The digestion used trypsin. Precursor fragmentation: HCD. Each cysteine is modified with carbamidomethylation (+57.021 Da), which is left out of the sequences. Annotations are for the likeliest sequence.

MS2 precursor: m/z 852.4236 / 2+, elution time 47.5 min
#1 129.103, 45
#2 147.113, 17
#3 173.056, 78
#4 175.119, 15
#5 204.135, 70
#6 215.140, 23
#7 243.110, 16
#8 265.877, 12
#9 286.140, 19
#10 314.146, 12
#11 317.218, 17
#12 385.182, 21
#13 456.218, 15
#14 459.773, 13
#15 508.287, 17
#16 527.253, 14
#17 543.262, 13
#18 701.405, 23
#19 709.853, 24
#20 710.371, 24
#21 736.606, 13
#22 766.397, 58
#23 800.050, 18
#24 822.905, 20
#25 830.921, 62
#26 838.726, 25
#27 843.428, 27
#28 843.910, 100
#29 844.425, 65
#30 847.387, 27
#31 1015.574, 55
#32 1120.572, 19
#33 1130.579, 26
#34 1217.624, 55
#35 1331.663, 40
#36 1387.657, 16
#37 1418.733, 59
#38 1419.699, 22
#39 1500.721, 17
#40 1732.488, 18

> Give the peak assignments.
{"y1-H2O": 129.103, "y1": 147.113, "b1": 173.056, "y2": 204.135, "b2": 286.140, "y3": 317.218, "y10++": 508.287, "y7": 701.405, "y14++": 709.853, "y15++": 766.397, "prec-H2O++": 843.428, "prec-NH3++": 843.910, "y10": 1015.574, "y11": 1130.579, "y12": 1217.624, "y13": 1331.663, "y14": 1418.733, "b14": 1500.721}

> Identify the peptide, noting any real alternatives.
(carb)-EISNSDGTRPVGMLGK, probability 99%